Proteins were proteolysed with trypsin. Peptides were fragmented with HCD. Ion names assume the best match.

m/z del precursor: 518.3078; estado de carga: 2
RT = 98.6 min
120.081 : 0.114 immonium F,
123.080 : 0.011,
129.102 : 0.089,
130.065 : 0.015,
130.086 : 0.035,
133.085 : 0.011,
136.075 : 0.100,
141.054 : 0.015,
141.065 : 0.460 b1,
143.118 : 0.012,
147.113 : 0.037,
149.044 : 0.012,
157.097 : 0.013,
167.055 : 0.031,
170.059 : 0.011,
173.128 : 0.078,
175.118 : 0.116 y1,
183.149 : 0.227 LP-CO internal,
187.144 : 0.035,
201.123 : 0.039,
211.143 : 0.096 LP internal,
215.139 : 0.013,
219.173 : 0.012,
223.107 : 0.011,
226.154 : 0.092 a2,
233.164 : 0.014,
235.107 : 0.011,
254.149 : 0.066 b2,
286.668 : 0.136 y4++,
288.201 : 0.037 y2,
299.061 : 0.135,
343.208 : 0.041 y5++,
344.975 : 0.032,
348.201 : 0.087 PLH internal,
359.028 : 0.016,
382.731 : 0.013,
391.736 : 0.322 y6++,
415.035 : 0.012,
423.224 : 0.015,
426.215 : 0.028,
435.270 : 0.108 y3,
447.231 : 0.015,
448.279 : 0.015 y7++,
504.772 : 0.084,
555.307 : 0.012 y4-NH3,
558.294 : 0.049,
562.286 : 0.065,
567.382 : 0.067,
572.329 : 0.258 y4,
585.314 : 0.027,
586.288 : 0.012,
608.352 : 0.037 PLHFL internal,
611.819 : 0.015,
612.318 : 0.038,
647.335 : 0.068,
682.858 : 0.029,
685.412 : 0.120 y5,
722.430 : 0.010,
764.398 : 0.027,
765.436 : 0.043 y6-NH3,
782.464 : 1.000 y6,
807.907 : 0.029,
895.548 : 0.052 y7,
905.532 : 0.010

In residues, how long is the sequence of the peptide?
Peptide length = 8 residues.

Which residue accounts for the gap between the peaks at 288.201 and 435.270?
The distance between the peaks is 147.069, which fits the residue mass of phenylalanine (F), 147.068.

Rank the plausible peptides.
{"(carb)-PLPLHFLR": "confident"}

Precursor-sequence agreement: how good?
With a calculated m/z of 518.3085, the error comes to -1.4 ppm.

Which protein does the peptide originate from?
G2/mitotic-specific cyclin-B1 (CCNB1, P14635), residues 300 to 307 (other genes whose proteins hold it: 1).

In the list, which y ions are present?
y1, y2, y3, y4, y5, y6 and y7.

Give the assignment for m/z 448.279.
The peak at m/z 448.279 belongs to y7++, i.e. the last 7 residues (LPLHFLR), charge 2+.